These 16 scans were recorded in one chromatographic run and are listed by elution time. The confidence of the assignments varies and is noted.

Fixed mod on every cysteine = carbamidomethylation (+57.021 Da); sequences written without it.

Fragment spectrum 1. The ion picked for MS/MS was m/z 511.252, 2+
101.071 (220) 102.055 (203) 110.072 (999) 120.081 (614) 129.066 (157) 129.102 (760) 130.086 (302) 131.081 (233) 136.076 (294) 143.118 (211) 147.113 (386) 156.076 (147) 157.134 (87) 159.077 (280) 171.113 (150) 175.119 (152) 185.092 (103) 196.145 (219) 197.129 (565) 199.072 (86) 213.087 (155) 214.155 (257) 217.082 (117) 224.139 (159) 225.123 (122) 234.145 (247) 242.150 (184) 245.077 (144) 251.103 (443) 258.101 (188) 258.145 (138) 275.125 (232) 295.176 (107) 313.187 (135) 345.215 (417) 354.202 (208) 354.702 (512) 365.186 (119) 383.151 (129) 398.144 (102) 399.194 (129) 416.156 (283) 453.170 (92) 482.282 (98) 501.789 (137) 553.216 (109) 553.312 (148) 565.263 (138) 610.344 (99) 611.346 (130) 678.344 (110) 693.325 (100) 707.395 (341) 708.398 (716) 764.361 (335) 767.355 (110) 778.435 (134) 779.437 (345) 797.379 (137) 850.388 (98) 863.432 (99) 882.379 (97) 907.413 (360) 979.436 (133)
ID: SAVAQAESMK (highly likely)
Assigned peaks: 101.071 -> imm. Q, 102.055 -> imm. E, 129.102 -> y(1)-H2O, 130.086 -> y(1)-NH3, 131.081 -> a(2), 147.113 -> y(1), 159.077 -> b(2), 258.145 -> b(3), 365.186 -> y(3), 565.263 -> y(5), 693.325 -> y(6), 764.361 -> y(7), 863.432 -> y(8)

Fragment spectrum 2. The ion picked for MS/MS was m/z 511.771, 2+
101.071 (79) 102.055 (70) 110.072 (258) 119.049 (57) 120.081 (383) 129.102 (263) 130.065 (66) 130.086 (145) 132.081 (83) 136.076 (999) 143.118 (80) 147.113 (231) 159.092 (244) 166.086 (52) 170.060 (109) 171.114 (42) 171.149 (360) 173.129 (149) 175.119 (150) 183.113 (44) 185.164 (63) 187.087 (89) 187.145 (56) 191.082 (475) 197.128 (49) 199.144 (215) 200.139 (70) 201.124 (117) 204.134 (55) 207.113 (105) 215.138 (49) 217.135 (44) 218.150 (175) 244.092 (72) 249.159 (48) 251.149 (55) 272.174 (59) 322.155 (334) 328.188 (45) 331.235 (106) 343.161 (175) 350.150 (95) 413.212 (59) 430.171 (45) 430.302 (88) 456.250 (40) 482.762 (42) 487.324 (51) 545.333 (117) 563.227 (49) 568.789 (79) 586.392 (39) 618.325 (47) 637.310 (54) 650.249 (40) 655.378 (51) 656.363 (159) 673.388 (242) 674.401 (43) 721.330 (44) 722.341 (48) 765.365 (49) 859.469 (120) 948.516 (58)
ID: YWQDVIAK (almost certain)
Assigned peaks: 101.071 -> imm. Q, 129.102 -> y(1)-H2O, 130.086 -> y(1)-NH3, 136.076 -> imm. Y, 147.113 -> y(1), 159.092 -> imm. W, 200.139 -> y(2)-H2O, 201.124 -> y(2)-NH3, 218.150 -> y(2), 244.092 -> internal-QD, 322.155 -> a(2), 328.188 -> internal-DVI, 331.235 -> y(3), 343.161 -> internal-QDV, 350.150 -> b(2), 430.171 -> internal-WQD, 430.302 -> y(4), 545.333 -> y(5), 655.378 -> y(6)-H2O, 656.363 -> y(6)-NH3, 673.388 -> y(6), 859.469 -> y(7)

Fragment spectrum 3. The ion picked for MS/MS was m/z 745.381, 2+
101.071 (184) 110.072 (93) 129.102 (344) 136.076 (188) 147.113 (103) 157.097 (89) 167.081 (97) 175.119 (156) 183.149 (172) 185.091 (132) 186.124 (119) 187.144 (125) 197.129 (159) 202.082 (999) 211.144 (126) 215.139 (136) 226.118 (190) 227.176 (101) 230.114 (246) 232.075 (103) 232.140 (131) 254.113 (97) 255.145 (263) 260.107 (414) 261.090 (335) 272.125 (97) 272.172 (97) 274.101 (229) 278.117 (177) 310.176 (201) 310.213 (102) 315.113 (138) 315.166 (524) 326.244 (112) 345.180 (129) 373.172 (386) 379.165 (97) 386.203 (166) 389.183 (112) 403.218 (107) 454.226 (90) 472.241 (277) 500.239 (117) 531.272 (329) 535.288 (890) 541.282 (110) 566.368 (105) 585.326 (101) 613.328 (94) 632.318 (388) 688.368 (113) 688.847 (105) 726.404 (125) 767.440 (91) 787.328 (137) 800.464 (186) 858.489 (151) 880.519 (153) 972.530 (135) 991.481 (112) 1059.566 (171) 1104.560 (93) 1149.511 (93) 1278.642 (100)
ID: SNLAGKPVICATQM (almost certain)
Assigned peaks: 101.071 -> imm. Q, 202.082 -> b(2), 260.107 -> y(2)-H2O, 261.090 -> y(2)-NH3, 278.117 -> y(2), 310.213 -> internal-PVI, 315.166 -> b(3), 379.165 -> y(3), 386.203 -> b(4), 541.282 -> internal-PVICA, 767.440 -> b(8), 880.519 -> b(9), 1104.560 -> y(10)

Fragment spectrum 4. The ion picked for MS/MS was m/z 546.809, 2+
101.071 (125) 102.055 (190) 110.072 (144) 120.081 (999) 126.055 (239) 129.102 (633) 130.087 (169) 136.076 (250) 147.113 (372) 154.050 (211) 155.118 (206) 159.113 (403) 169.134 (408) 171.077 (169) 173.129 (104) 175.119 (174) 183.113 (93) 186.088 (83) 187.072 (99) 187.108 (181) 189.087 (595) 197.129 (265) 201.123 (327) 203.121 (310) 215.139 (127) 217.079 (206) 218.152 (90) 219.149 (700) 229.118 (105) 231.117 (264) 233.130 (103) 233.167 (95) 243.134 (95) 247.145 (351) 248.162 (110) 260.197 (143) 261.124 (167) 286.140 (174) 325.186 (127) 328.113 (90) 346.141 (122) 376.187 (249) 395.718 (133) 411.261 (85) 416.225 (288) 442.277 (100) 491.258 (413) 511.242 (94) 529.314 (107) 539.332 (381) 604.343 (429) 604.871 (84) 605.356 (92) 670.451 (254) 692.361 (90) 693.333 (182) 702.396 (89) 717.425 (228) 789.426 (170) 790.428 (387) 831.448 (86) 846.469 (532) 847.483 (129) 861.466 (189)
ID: FVEIIGGTTR (highly likely)
Assigned peaks: 102.055 -> imm. E, 120.081 -> imm. F, 175.119 -> y(1), 219.149 -> a(2), 247.145 -> b(2), 376.187 -> b(3), 416.225 -> y(4)-H2O, 491.258 -> y(5), 604.343 -> y(6), 717.425 -> y(7), 846.469 -> y(8)

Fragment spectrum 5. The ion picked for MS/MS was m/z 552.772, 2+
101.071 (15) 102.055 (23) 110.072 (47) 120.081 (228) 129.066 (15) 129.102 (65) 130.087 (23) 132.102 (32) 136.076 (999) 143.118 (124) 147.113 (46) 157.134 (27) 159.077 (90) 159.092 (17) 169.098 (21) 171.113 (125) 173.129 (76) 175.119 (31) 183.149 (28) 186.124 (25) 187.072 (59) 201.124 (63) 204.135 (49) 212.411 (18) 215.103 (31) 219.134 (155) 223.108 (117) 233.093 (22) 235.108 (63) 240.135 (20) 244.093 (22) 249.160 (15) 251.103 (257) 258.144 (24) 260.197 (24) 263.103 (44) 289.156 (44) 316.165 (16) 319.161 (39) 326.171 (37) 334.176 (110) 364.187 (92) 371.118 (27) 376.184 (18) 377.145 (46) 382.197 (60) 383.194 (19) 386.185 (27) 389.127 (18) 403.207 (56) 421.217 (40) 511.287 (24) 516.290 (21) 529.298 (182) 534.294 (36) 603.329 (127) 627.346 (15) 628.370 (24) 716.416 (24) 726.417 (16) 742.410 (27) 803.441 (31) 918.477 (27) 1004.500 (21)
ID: DADSISLPMR (highly likely)
Assigned peaks: 159.077 -> a(2), 175.119 -> y(1), 187.072 -> b(2), 371.118 -> b(4)-H2O, 386.185 -> y(3)-NH3, 389.127 -> b(4), 403.207 -> y(3), 516.290 -> y(4), 603.329 -> y(5), 716.416 -> y(6), 803.441 -> y(7), 918.477 -> y(8)

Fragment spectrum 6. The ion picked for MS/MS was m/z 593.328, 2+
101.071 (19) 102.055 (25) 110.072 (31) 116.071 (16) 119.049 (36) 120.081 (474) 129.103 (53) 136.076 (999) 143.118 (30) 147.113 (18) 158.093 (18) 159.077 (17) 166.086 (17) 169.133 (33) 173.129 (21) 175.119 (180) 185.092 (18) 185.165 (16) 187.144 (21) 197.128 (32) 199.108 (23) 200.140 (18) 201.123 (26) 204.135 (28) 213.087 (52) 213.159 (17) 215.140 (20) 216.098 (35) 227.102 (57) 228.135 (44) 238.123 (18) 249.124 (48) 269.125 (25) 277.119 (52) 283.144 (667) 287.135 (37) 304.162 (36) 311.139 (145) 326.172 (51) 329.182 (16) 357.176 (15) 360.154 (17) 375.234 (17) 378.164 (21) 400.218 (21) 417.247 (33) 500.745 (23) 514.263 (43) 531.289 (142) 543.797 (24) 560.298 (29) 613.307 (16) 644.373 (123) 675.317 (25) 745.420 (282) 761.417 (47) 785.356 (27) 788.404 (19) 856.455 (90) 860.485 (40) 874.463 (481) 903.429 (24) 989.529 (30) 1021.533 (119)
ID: VPEVSALDLSR (more likely than not)
Assigned peaks: 102.055 -> imm. E, 158.093 -> y(1)-NH3, 169.133 -> a(2), 175.119 -> y(1), 197.128 -> b(2), 326.172 -> b(3), 329.182 -> y(6)-NH3(2+), 375.234 -> y(3), 543.797 -> y(10)(2+), 761.417 -> y(7), 860.485 -> y(8), 989.529 -> y(9)

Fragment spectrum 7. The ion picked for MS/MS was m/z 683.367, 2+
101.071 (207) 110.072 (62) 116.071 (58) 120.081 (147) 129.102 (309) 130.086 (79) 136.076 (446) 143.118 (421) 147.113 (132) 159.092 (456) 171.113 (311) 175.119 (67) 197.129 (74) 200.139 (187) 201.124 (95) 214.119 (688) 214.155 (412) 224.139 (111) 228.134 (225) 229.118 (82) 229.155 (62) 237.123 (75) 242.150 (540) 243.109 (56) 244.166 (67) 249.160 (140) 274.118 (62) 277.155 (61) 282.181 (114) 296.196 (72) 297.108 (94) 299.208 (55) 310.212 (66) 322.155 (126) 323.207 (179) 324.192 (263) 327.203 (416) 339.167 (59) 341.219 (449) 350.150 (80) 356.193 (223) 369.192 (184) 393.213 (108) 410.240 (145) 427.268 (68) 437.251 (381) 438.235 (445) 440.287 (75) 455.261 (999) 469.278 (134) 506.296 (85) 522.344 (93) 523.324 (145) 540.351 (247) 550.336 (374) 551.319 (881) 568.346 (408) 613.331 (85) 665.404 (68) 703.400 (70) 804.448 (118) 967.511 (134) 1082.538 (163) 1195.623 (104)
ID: AVLDYTNSEIIK (highly likely)
Assigned peaks: 129.102 -> y(1)-H2O, 130.086 -> y(1)-NH3, 136.076 -> imm. Y, 143.118 -> a(2), 147.113 -> y(1), 171.113 -> b(2), 703.400 -> y(6), 804.448 -> y(7), 967.511 -> y(8), 1082.538 -> y(9), 1195.623 -> y(10)

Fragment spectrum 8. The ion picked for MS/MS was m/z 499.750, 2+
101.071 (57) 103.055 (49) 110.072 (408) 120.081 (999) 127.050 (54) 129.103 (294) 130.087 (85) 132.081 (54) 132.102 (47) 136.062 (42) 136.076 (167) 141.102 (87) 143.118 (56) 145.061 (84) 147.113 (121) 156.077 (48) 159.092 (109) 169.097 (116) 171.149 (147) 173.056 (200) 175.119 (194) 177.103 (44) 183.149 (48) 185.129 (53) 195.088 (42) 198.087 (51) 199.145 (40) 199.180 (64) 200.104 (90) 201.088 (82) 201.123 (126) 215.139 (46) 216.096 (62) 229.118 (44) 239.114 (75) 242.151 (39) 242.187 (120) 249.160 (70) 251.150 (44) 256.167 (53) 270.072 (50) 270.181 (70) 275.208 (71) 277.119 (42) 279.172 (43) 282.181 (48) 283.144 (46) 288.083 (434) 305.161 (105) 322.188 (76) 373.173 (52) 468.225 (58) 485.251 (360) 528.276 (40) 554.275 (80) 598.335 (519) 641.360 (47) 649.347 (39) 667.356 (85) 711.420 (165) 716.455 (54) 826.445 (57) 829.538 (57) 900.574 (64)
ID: DGDIIYFR (almost certain)
Assigned peaks: 120.081 -> imm. F, 136.076 -> imm. Y, 145.061 -> a(2), 173.056 -> b(2), 175.119 -> y(1), 201.123 -> internal-DI-CO, 229.118 -> internal-DI, 270.072 -> b(3)-H2O, 288.083 -> b(3), 305.161 -> y(2)-NH3, 322.188 -> y(2), 468.225 -> y(3)-NH3, 485.251 -> y(3), 598.335 -> y(4), 711.420 -> y(5), 826.445 -> y(6)

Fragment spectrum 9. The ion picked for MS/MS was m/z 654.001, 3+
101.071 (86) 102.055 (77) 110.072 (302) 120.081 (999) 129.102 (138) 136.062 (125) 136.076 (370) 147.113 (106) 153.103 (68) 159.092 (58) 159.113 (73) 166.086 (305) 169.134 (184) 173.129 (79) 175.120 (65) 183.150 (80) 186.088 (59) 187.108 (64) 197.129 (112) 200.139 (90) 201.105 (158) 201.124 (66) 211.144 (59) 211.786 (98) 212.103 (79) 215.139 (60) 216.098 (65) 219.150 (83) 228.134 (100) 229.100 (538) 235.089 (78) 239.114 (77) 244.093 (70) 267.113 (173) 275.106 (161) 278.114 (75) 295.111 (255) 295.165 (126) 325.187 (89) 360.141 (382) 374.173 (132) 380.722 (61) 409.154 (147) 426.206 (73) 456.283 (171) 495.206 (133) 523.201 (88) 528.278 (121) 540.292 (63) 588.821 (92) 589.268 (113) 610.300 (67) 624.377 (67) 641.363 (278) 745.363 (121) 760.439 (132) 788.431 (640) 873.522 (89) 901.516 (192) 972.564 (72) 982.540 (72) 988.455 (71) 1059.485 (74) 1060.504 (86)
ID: LREEIFIANEGVHTGQF (almost certain)
Assigned peaks: 101.071 -> imm. Q, 102.055 -> imm. E, 110.072 -> imm. H, 120.081 -> imm. F, 166.086 -> y(1), 528.278 -> b(4), 589.268 -> y(5), 641.363 -> b(5), 745.363 -> y(7), 760.439 -> a(6), 788.431 -> b(6), 873.522 -> a(7), 901.516 -> b(7), 988.455 -> y(9), 1059.485 -> y(10)

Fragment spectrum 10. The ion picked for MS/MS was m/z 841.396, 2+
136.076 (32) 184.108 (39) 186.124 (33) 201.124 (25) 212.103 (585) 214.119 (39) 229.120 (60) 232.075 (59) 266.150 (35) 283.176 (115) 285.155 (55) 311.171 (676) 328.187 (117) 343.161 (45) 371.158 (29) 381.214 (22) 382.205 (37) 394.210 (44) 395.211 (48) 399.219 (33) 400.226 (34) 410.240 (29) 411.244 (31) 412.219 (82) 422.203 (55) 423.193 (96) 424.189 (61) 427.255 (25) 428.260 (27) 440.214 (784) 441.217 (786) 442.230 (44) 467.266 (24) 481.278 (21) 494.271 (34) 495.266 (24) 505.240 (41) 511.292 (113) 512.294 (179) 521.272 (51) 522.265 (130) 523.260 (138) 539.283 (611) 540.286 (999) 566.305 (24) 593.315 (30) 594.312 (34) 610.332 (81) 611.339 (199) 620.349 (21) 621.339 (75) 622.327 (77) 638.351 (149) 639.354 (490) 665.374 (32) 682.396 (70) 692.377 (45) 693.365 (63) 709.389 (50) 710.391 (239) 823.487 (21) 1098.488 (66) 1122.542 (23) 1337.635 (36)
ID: unidentified

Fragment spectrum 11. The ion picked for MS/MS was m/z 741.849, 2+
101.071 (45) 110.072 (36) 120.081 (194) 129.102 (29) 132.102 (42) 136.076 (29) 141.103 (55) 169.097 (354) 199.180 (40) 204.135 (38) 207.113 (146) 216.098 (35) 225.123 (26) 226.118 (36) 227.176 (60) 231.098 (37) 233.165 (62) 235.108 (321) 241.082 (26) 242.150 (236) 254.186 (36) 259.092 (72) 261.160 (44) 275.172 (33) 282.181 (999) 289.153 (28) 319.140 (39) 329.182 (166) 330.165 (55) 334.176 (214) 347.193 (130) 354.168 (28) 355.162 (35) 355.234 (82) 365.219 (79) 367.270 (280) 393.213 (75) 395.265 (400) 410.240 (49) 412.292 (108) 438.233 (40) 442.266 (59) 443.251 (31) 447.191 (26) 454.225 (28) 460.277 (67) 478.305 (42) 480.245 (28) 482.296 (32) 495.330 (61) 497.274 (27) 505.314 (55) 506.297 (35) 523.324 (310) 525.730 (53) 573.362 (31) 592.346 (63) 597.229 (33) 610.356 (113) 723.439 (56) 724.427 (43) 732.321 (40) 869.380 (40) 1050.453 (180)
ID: SFVVPQEVYDHY (about even)
Assigned peaks: 101.071 -> imm. Q, 110.072 -> imm. H, 120.081 -> imm. F, 136.076 -> imm. Y, 207.113 -> a(2), 235.108 -> b(2), 319.140 -> y(2), 334.176 -> b(3), 525.730 -> y(8)(2+), 597.229 -> y(4), 1050.453 -> y(8)

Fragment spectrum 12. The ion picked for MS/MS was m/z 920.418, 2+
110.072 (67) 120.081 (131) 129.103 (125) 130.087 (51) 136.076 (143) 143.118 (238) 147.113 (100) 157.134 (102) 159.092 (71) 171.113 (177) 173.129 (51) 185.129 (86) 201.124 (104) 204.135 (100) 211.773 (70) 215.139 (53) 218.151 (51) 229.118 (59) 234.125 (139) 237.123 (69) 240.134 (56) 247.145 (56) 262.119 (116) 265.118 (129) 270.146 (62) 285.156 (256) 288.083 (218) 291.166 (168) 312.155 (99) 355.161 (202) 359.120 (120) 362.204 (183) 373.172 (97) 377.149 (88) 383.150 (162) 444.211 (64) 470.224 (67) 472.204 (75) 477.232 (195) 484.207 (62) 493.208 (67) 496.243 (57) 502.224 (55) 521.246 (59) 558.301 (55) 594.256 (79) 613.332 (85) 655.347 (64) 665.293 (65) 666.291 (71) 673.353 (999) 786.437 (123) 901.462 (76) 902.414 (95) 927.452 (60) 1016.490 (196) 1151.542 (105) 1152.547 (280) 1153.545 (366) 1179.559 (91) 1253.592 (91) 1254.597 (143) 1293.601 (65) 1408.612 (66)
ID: GINFDNYDDIPVDASGK (highly likely)
Assigned peaks: 120.081 -> imm. F, 129.103 -> y(1)-H2O, 130.087 -> y(1)-NH3, 136.076 -> imm. Y, 143.118 -> a(2), 147.113 -> y(1), 171.113 -> b(2), 201.124 -> internal-DI-CO, 204.135 -> y(2), 229.118 -> internal-DI, 234.125 -> internal-NF-CO, 262.119 -> internal-NF, 285.156 -> b(3), 291.166 -> y(3), 312.155 -> internal-PVD, 362.204 -> y(4), 373.172 -> internal-VDAS, 377.149 -> internal-NFD, 470.224 -> internal-PVDAS, 477.232 -> y(5), 655.347 -> y(7)-H2O, 673.353 -> y(7), 786.437 -> y(8), 901.462 -> y(9), 1016.490 -> y(10), 1179.559 -> y(11), 1293.601 -> y(12)

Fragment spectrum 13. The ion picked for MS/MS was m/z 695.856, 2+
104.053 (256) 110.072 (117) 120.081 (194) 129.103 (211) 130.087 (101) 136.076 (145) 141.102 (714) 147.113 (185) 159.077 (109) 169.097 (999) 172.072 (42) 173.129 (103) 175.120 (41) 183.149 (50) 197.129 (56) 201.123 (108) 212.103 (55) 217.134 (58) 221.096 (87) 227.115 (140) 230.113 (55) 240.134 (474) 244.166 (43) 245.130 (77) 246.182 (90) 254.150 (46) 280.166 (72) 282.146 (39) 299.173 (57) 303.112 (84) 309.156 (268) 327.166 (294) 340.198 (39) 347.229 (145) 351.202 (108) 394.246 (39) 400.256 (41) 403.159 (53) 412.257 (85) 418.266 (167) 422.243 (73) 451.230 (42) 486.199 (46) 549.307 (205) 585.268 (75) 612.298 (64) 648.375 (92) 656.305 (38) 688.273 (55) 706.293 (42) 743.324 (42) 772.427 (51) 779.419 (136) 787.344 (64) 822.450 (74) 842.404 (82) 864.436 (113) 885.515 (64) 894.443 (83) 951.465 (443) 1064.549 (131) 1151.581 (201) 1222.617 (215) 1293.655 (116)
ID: PAASLGDMVMATVK (almost certain)
Assigned peaks: 104.053 -> imm. M, 129.103 -> y(1)-H2O, 130.087 -> y(1)-NH3, 141.102 -> a(2), 147.113 -> y(1), 159.077 -> internal-AS, 169.097 -> b(2), 173.129 -> internal-SL-CO, 201.123 -> internal-SL, 212.103 -> internal-AAS-H2O, 230.113 -> internal-AAS, 240.134 -> b(3), 246.182 -> y(2), 299.173 -> a(4), 309.156 -> b(4)-H2O, 327.166 -> b(4), 347.229 -> y(3), 400.256 -> y(4)-H2O, 418.266 -> y(4), 422.243 -> b(5)-H2O, 549.307 -> y(5), 612.298 -> b(7), 648.375 -> y(6), 779.419 -> y(7), 842.404 -> b(9), 894.443 -> y(8), 951.465 -> y(9), 1064.549 -> y(10), 1151.581 -> y(11), 1222.617 -> y(12), 1293.655 -> y(13)

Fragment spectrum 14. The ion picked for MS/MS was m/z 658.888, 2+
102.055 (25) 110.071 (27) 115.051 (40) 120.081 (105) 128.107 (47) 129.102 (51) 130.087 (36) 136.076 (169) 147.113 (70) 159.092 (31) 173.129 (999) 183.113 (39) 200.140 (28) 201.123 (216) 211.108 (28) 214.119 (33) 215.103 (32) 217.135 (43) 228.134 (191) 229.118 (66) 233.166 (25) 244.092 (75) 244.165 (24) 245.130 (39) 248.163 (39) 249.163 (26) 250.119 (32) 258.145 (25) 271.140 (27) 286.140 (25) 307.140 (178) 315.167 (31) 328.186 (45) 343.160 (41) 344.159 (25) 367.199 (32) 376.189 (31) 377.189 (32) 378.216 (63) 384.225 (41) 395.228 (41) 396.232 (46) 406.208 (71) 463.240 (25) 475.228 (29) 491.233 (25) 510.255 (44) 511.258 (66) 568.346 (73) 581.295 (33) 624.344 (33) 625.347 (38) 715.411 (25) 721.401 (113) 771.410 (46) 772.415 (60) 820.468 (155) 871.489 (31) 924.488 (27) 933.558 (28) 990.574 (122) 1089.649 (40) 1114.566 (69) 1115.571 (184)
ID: LNVGIVGTGIFAR (highly likely)
Assigned peaks: 120.081 -> imm. F, 200.140 -> a(2), 211.108 -> b(2)-NH3, 228.134 -> b(2), 367.199 -> b(4)-NH3, 384.225 -> b(4), 721.401 -> y(7), 820.468 -> y(8), 933.558 -> y(9), 990.574 -> y(10), 1089.649 -> y(11)

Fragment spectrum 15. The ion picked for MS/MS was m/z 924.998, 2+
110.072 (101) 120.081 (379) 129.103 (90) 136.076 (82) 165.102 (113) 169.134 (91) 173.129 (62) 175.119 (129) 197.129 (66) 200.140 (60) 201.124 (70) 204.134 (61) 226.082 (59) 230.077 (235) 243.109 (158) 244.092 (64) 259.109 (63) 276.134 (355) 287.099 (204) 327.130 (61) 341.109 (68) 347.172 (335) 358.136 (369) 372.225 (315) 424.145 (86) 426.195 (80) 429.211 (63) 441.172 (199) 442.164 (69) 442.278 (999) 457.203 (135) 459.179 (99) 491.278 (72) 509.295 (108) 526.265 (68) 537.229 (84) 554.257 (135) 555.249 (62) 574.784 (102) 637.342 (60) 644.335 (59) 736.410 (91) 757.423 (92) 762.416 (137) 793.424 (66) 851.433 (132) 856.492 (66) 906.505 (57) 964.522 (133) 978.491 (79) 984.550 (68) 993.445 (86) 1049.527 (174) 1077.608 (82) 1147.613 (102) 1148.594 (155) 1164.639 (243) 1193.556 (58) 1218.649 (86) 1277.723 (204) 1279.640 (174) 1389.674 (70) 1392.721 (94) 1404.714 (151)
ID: NDGATILSLLDVQHPAGK (almost certain)
Assigned peaks: 110.072 -> imm. H, 129.103 -> y(1)-H2O, 204.134 -> y(2), 230.077 -> b(2), 244.092 -> internal-DGA, 287.099 -> b(3), 341.109 -> b(4)-NH3, 358.136 -> b(4), 372.225 -> y(4), 441.172 -> b(5)-H2O, 459.179 -> b(5), 554.257 -> b(6)-H2O, 637.342 -> y(6), 736.410 -> y(7), 851.433 -> y(8), 964.522 -> y(9), 1077.608 -> y(10), 1147.613 -> y(11)-NH3, 1164.639 -> y(11), 1277.723 -> y(12)

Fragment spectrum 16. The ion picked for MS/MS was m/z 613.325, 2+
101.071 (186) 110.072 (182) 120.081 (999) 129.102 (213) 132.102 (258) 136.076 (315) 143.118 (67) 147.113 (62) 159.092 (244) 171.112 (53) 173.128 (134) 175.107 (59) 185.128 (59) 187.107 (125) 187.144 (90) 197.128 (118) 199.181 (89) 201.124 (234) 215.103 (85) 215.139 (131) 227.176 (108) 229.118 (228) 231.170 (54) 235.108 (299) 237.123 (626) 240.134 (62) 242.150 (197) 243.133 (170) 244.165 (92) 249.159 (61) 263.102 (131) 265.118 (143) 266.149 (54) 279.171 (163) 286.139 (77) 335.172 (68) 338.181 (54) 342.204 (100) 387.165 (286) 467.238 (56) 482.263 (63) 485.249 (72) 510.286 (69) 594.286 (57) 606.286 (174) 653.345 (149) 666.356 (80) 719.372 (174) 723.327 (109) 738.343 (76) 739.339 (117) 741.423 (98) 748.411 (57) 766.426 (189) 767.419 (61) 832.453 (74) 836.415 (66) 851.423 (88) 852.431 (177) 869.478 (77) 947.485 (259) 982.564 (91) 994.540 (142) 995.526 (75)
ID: KESNFLIDFL (almost certain)
Assigned peaks: 120.081 -> imm. F, 132.102 -> y(1), 240.134 -> b(2)-H2O, 279.171 -> y(2), 342.204 -> internal-LID, 606.286 -> b(5), 719.372 -> b(6), 832.453 -> b(7), 947.485 -> b(8)

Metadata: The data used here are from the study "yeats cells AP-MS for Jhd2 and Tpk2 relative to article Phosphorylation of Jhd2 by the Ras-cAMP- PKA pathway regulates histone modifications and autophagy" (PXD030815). The sample was taken from Saccharomyces cerevisiae. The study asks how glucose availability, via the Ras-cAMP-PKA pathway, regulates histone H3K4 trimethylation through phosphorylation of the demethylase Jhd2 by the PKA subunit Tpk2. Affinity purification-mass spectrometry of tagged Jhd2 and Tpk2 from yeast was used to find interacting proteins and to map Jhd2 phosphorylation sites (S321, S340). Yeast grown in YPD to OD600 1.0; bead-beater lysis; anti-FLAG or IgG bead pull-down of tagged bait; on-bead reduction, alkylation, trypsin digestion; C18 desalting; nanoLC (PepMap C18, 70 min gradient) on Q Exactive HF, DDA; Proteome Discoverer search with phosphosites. Sample conditions: material: affinity-purified protein complexes from cell lysate; medium: YPD rich medium; time: grown to OD600 1.0; extract: anti-FLAG or IgG bead affinity purification, on-bead trypsin digest. Digestion was done with trypsin. Instrument = Q Exactive HF; fragmentation = HCD.